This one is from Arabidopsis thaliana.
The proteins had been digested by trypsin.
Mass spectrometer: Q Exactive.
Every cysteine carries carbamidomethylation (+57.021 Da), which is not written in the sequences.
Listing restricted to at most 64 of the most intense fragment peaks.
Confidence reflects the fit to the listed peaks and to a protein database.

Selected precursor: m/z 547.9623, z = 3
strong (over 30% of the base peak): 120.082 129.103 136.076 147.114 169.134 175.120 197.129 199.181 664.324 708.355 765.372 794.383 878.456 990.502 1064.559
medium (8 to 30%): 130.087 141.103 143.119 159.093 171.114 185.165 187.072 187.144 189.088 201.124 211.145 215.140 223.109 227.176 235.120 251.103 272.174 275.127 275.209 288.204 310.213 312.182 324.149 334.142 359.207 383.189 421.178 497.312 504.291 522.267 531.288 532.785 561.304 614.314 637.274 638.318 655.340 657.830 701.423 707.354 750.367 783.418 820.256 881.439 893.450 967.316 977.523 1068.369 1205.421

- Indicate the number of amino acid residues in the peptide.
  The peptide is 14 residues long.

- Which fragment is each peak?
  147.114  y1+
504.291  y4+
664.324  y5+
765.372  y6+
383.189  y6++
878.456  y7+
977.523  y8+
1064.559  y9+
532.785  y9++
614.314  y10++
657.830  y11++
708.355  y12++
227.176  b2+
129.103  y1-H2O+
130.087  y1-NH3+
324.149  y5-NH3++
310.213  b3-H2O+
199.181  a2+
187.144  internal LT-CO
189.088  internal TS
197.129  internal LT-H2O
215.140  internal LT
223.109  internal SY-CO
251.103  internal SY
136.076  imm(Y)

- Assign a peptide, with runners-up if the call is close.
  LLTSYSVLTCSNRK
Reliability: near certain, 99%

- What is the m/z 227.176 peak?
  The identity of the m/z 227.176 peak is b2+: the first 2 residues (LL), charge 1+.

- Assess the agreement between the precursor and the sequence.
  Against the calculated m/z of 547.9591, the error is +5.8 ppm.

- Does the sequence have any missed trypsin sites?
  Yes, 1: after R13.